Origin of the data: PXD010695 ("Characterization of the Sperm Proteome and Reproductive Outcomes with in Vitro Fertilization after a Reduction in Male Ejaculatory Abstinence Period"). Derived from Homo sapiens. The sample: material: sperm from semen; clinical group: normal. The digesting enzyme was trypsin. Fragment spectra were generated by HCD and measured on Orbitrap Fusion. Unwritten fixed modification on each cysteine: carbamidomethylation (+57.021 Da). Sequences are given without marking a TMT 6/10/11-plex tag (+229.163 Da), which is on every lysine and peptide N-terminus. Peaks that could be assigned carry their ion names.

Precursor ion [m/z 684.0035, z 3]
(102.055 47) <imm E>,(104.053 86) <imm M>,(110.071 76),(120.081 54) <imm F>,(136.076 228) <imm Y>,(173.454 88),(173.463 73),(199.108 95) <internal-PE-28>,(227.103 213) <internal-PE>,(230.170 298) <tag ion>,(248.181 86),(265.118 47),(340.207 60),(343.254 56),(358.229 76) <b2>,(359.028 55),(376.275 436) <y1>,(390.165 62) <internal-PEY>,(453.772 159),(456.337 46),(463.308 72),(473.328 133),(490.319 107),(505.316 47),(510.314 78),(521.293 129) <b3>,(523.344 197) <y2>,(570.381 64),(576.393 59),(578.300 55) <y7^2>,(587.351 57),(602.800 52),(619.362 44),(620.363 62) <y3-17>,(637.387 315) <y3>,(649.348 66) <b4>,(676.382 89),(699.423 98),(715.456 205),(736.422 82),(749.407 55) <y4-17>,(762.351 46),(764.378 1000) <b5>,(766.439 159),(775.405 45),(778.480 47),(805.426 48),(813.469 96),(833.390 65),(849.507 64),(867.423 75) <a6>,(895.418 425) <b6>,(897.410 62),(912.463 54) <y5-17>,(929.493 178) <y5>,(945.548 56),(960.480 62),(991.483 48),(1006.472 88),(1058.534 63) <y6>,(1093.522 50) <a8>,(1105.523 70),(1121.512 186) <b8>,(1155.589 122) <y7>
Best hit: AGYQDMPEYENFK
Est. probability: 99%
PTMs: only the fixed ones; Elemental formula: C87[13C]8H138N18[15N]2O28S; Calculated monoisotopic mass: 2048.9919 Da; Share of listed intensity explained: 62%; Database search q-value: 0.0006; From protein: Protein transport protein Sec23B (SEC23B, Q15437); Position in protein: 672-684; Measured neutral mass: 2048.989 Da; Order not fixed by the main ion series: A1-G2, Y9-E10